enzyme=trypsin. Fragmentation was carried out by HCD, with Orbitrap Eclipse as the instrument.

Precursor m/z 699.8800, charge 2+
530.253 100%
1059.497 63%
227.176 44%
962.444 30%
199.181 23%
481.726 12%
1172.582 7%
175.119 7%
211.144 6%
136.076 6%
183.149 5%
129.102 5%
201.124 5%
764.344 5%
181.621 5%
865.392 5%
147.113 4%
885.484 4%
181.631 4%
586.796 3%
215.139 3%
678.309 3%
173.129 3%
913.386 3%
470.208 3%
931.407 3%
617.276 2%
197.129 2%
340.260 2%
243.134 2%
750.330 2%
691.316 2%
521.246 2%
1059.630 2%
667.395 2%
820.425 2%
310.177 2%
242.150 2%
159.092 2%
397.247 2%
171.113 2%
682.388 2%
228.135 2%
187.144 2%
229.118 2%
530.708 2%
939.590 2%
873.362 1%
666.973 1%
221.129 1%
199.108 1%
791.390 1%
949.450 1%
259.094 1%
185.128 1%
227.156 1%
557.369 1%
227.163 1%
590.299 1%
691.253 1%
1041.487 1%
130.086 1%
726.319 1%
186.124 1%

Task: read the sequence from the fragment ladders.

Charge 2+ and m/z 699.8800 put the neutral mass of the precursor at 1397.745 Da.

y series, read from the C-terminus, beginning at water plus a proton (19.018):
y1 147.113: +128.095 = K
y2 310.177: +163.064 = Y
y3 470.208: +160.031 = C(+57.02)
y4 617.276: +147.068 = F
y5 764.344: +147.068 = F
y6 865.392: +101.048 = T
y7 962.444: +97.052 = P
y8 1059.497: +97.053 = P
y9 1172.582: +113.085 = L/I
From the final y ion to the whole peptide (MH+): 226.17 = a mass that would fit L/I + L/I

The b series goes from the N-terminus, and its starting value is a proton (1.007):
b2 227.176: +226.169 = a mass that would fit L/I + L/I
b3 340.260: +113.084 = L/I

Together the steps give [226.169 Da]LPPTFFC(+57.02)YK, with each open stretch written as its mass. Read L as L or I.

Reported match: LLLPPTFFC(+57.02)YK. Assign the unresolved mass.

LL weighs 226.168, for the gap of 226.169.
Calculated mass 1397.742 Da; observed 1397.745 Da.

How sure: 0.99
Fragment ions: y1-H2O at 129.102, y1-NH3 at 130.086, Y immonium at 136.076, y1 at 147.113, internal PT-CO at 171.113, internal LP-CO at 183.149, internal PT at 199.108, a2 at 199.181, internal LP at 211.144, b2 at 227.176, y2 at 310.177, b3 at 340.260, y3 at 470.208, y7^2+ at 481.726, y8-H2O^2+ at 521.246, y8^2+ at 530.253, y9^2+ at 586.796, internal PPTFF at 590.299, y4 at 617.276, internal PPTFFC(+57.02) at 750.330, y5 at 764.344, y6 at 865.392, y7 at 962.444, y8-H2O at 1041.487, y8 at 1059.497, y9 at 1172.582